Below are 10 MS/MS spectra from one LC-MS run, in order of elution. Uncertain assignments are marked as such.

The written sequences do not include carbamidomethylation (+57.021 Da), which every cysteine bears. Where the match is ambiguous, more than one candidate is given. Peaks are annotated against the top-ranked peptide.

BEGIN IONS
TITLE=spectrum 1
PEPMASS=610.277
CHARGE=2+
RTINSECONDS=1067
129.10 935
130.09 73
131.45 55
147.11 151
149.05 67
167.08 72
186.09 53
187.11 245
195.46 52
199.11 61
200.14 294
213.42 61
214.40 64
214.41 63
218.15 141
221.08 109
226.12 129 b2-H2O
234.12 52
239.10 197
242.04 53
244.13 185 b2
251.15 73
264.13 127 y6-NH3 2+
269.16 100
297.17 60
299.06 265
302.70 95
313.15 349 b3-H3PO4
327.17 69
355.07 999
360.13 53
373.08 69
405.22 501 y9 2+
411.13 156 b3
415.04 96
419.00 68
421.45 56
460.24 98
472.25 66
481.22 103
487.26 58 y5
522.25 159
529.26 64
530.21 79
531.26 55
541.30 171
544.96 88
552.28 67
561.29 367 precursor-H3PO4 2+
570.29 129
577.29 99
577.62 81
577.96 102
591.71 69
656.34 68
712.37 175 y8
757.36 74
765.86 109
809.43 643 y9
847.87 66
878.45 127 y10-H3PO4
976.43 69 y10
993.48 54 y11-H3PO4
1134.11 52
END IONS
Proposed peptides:
1. KDS(ph)PPAGSPAGR 90%

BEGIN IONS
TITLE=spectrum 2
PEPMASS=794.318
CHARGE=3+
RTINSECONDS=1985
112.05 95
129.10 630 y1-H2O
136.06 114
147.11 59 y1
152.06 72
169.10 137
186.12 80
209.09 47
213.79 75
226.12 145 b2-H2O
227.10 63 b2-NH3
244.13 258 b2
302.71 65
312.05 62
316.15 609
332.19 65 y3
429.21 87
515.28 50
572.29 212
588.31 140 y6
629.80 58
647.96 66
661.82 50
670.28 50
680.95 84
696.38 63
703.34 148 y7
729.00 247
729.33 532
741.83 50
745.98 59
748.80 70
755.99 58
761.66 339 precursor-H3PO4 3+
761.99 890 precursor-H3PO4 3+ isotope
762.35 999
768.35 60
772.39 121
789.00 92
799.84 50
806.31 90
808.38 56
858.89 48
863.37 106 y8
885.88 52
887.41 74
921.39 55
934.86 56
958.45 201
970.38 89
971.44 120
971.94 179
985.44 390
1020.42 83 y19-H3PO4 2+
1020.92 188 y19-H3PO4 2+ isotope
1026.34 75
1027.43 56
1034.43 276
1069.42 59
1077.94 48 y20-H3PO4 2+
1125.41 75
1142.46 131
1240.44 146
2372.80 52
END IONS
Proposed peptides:
1. KDPEDTAS(ph)KAES(ph)VCDGQAGQK 50%
2. KDPEDT(ph)ASKAES(ph)VCDGQAGQK 20%
3. KDPEDT(ph)AS(ph)KAESVCDGQAGQK 15%
Localization is not certain.

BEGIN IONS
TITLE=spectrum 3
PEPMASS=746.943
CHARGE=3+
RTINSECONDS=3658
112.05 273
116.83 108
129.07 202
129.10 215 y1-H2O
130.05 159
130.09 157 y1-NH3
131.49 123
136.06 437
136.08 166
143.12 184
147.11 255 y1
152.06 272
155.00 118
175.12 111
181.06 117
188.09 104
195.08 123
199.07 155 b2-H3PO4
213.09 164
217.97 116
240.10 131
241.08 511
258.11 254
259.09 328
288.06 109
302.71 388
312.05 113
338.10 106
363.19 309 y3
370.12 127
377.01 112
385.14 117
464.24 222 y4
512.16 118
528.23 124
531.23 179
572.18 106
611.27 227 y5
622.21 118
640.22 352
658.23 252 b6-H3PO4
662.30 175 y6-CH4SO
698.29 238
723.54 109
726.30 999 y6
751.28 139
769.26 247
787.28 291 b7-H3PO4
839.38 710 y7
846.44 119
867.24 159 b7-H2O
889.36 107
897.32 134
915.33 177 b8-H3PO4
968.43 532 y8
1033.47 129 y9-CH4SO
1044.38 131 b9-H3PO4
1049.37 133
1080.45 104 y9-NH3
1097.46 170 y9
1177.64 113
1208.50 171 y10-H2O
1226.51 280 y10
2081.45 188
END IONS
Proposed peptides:
1. ES(ph)ESDQEQEEEIDM(ox)TSEK 55%
2. ESES(ph)DQEQEEEIDM(ox)TSEK 45%
Localization is not certain.

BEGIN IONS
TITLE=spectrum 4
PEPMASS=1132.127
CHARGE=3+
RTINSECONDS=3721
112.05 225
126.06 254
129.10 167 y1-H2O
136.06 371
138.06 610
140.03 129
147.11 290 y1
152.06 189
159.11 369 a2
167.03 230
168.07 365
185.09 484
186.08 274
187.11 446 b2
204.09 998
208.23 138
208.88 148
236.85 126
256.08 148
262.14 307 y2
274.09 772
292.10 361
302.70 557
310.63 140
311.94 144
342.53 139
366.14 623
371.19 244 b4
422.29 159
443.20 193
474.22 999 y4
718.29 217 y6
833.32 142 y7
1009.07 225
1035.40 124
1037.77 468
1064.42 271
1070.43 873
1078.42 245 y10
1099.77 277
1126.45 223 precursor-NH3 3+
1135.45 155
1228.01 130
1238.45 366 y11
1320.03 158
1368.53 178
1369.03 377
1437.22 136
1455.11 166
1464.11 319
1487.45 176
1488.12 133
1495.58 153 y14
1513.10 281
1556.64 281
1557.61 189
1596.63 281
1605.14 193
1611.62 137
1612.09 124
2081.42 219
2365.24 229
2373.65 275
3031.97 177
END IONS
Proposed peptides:
1. VSPSPSQES(ph)LSSSKSDTDTGVCSGTDEDPDDK 20%
2. VSPSPSQESLS(ph)SSKSDTDTGVCSGTDEDPDDK 15%
3. VSPSPSQESLSS(ph)SKSDTDTGVCSGTDEDPDDK 10%
4. VSPSPSQESLSSS(ph)KSDTDTGVCSGTDEDPDDK 10%
Localization is not certain.

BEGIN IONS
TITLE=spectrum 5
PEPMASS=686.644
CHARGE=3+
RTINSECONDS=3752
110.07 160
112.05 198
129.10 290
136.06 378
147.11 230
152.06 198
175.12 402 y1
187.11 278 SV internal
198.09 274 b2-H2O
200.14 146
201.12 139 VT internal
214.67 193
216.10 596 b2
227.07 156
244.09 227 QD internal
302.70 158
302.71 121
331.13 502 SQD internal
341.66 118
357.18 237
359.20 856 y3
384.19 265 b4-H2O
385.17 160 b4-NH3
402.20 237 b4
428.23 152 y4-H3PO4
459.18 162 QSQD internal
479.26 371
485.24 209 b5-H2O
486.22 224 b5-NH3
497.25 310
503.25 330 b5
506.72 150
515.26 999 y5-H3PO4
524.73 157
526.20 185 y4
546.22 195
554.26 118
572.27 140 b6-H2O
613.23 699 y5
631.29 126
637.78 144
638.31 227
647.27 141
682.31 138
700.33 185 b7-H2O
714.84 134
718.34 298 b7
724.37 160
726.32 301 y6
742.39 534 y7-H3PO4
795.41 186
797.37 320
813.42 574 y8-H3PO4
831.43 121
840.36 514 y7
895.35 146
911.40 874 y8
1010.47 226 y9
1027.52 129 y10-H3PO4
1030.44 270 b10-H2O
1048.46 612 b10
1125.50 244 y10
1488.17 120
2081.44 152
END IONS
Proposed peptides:
1. QSSVTSQSQDVANLSS(ph)PSR 99%

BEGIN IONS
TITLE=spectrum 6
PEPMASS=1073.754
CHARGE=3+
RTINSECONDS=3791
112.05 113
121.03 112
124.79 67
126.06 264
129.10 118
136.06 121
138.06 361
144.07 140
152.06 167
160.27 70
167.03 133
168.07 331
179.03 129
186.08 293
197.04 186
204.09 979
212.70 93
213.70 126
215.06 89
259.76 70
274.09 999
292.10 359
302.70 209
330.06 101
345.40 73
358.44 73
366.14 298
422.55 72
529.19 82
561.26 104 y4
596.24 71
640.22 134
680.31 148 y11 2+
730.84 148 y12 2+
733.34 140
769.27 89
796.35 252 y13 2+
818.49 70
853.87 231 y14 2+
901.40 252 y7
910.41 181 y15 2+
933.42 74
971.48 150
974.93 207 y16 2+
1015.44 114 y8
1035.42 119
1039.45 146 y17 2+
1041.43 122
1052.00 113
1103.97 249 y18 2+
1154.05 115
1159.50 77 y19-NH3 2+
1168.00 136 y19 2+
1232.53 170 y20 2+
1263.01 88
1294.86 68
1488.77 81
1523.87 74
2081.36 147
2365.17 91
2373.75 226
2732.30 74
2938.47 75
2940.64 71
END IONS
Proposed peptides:
1. ESES(ph)DQEQEEEIDMTSEKNPQDEQER 50%
2. ES(ph)ESDQEQEEEIDMTSEKNPQDEQER 45%
Localization is not certain.

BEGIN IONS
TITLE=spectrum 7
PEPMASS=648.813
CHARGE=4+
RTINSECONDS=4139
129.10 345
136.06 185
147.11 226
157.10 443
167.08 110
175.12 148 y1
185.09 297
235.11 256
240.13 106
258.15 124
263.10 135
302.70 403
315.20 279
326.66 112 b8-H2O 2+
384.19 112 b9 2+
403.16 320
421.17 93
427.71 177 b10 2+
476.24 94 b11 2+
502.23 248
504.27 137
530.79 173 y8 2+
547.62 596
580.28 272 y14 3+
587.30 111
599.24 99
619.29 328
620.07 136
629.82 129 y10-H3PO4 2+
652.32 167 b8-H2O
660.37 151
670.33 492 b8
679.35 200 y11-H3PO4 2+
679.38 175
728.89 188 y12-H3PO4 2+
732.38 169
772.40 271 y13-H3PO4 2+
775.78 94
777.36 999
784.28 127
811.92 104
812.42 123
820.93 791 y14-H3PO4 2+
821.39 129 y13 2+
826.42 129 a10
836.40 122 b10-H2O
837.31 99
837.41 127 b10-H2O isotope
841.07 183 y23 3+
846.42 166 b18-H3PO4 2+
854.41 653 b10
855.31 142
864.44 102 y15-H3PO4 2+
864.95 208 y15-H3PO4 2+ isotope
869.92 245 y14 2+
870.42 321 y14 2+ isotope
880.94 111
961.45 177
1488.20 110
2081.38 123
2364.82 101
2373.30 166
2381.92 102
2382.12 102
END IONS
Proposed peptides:
1. AGGGRPSSPSPSVVS(ph)EKEKEELER 90%

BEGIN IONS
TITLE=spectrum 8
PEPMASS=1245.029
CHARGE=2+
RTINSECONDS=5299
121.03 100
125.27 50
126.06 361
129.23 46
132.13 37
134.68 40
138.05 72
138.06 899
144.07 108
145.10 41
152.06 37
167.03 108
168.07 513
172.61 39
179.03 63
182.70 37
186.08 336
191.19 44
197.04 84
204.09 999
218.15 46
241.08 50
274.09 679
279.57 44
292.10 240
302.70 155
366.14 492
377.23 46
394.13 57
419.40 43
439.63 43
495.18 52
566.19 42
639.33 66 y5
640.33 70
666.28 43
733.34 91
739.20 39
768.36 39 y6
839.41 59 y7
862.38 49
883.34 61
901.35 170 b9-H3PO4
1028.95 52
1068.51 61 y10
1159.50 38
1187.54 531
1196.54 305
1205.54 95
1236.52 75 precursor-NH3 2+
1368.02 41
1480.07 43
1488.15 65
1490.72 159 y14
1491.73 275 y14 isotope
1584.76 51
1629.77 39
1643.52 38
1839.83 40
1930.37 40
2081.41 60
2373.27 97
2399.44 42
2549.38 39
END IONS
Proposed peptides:
1. T(ph)ATCHSSSSPPIDAASAEPYGFR 50%
2. TATCHSSSS(ph)PPIDAASAEPYGFR 20%
3. TATCHS(ph)SSSPPIDAASAEPYGFR 10%
4. TATCHSSS(ph)SPPIDAASAEPYGFR 5%
Localization is not certain.

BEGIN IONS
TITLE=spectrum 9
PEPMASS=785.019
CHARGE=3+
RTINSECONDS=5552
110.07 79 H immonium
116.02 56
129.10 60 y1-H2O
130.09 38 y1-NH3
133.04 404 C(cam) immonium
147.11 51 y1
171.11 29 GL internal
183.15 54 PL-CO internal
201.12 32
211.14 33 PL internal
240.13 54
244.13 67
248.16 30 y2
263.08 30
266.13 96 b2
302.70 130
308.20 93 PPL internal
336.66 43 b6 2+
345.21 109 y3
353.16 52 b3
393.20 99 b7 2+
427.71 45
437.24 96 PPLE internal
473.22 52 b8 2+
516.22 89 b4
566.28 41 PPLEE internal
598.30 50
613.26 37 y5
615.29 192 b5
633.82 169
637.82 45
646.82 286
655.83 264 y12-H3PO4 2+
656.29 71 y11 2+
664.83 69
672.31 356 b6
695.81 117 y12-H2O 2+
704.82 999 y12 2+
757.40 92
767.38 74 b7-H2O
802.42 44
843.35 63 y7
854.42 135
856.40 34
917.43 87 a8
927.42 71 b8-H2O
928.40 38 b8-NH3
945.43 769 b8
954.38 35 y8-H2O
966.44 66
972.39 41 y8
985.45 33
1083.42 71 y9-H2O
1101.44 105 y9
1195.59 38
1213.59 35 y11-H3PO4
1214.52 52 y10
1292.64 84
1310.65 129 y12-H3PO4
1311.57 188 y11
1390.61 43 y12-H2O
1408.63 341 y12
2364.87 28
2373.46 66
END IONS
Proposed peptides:
1. HQSYVGLCPPLEETETS(ph)PTK 75%
2. HQSYVGLCPPLEETET(ph)SPTK 20%
Localization is not certain.

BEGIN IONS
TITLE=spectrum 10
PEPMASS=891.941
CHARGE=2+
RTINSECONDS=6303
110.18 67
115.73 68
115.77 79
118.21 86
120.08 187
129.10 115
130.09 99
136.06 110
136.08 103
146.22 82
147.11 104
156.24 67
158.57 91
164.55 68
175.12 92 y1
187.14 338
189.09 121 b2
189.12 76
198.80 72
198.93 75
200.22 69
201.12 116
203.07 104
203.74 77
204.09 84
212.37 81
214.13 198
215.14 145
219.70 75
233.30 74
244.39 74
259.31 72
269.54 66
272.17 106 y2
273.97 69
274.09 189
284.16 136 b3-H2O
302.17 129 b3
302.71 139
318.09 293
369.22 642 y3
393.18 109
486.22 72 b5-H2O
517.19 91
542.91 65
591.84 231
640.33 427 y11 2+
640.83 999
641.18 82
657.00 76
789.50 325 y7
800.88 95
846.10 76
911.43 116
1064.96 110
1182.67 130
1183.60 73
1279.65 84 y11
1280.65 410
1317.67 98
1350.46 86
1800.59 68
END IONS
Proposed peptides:
1. TSISDPPES(ph)PPLLPPR 90%

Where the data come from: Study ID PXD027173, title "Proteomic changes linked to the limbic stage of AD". organism=Homo sapiens. Experimental condition: material: brain tissue, hippocampal formation; clinical group: Alzheimer's disease (Braak stage III-IV); extract: Fe(III)-IMAC phosphopeptide enrichment. The proteins underwent trypsin digestion. Acquisition details: instrument Q Exactive HF, fragmentation HCD.